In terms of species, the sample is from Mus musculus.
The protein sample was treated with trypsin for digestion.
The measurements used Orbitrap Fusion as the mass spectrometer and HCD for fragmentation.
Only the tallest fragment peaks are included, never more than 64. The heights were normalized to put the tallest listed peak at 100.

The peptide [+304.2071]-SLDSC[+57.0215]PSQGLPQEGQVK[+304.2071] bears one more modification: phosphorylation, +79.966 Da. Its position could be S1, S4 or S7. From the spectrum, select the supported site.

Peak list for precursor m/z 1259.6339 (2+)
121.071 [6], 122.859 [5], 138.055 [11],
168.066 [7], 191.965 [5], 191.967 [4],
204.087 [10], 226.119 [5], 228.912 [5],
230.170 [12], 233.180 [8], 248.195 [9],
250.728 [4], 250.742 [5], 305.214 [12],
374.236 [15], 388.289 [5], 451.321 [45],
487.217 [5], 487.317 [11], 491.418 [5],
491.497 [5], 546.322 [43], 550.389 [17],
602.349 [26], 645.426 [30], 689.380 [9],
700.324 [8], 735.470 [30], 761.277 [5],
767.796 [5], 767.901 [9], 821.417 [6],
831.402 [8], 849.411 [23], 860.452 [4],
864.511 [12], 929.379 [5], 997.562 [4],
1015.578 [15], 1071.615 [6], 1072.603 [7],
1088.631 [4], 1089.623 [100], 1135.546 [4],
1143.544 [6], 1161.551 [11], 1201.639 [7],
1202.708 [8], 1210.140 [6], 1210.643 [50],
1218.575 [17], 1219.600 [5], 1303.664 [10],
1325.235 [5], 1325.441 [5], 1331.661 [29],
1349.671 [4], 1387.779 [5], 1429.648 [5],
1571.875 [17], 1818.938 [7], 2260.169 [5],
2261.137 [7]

Fits S1, not S4: b3 at 700.324 and y14 at 1818.938. Judged by b3 at 700.324, y12 at 1571.875 and y14 at 1818.938, the fit is to S1 and not to S7. Site assignment: S1 ([+304.2071]-S[+79.9663]LDSC[+57.0215]PSQGLPQEGQVK[+304.2071]).

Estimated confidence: confident
Ion assignments:
226.119  internal PQ
305.214  tag ion
451.321  y1
487.317  b2-H3PO4
550.389  y2
602.349  b3-H3PO4
689.380  b4-H3PO4
700.324  b3
735.470  y4
849.411  b5-H3PO4
864.511  y5
929.379  b5-H2O
1071.615  y7-H2O
1072.603  y7-NH3
1089.623  y7
1161.551  b8-H3PO4
1202.708  y8
1210.643  precursor-H3PO4++
1218.575  b9-H3PO4
1331.661  b10-H3PO4
1387.779  y10
1429.648  b10
1571.875  y12
1818.938  y14